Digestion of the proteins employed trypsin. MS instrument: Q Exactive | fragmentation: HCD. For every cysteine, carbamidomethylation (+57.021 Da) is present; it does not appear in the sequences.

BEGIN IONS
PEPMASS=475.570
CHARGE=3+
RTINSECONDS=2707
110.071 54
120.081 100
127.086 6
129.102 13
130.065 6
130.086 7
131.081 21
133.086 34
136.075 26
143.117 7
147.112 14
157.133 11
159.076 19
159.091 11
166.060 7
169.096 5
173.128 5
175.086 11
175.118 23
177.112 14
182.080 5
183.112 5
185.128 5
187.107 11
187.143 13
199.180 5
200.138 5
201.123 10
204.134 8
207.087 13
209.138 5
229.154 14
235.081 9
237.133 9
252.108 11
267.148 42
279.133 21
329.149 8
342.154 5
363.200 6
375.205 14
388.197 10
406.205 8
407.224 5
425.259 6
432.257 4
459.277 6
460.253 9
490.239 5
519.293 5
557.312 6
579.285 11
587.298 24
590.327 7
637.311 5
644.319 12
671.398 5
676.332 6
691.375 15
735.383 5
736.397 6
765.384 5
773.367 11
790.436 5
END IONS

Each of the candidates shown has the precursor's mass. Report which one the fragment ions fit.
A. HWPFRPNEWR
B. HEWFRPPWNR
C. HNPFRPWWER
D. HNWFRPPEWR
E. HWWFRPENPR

C fits best. Matched b and y ions by option: 3 for A, 2 for B, 7 for C, 5 for D and 3 for E.

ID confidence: 0.99
Identified fragments: 110.07 = imm H; 120.08 = imm F; 159.09 = imm W; 175.09 = b3++; 175.12 = y1; 235.08 = b2-NH3; 252.11 = b2; 490.24 = y3; 587.30 = y8++; 644.32 = y9++; 773.37 = y5